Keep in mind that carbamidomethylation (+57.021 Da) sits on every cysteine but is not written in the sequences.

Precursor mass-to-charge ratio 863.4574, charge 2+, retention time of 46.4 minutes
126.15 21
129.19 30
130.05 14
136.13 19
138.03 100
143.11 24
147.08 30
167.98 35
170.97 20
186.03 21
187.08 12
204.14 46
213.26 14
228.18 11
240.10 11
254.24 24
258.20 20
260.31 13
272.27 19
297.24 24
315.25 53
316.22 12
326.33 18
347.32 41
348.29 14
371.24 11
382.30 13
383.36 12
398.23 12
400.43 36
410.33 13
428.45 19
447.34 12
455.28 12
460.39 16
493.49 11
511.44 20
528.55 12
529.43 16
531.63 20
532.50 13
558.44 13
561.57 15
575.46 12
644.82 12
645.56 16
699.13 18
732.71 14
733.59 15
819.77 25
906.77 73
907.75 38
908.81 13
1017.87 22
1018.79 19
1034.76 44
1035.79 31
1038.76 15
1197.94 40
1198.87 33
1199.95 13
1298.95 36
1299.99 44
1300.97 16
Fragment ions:
147.08  y1+ +K
260.31  y2+ +I
347.32  y3+ +S
460.39  y4+ +L
531.63  y5+ +A
645.56  y6+ +N
732.71  y7+ +S
819.77  y8+ +S
906.77  y9+ +S
1034.76  y10+ +Q
1197.94  y11+ +Y
1298.95  y12+ +T
258.20  b3+ +SGI
315.25  b4+ +G
428.45  b5+ +L
529.43  b6+ +T
1017.87  y10-NH3+
511.44  b6-H2O+
400.43  a5+
136.13  imm. Y
1035.79  y10+ M+1
1198.87  y11+ M+1
Best hit: SGIGLTYQSSSNALSIK
Probability: 99%
Lower-ranked matches: n/a
Mods: none | Theoretical neutral mass: 1724.8945 Da | Precursor mass error: +3.3 ppm | Intensity explained: 43% | Backbone bonds with an ion: 14 of 16 | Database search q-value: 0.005 | Precursor neutral mass: 1724.900 Da | Cleavage: one end was not made by the enzyme

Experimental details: Sampled organism(s): Sus scrofa domesticus. Recorded for this sample: strain: Yorkshire; material: seminal plasma extracellular vesicles; extract: ultracentrifugation-isolated vesicles, urea lysis, FASP trypsin digest. Digestion: trypsin. Data were collected with HCD fragmentation on Orbitrap Fusion. Expect fragment mass errors of up to 0.5 m/z.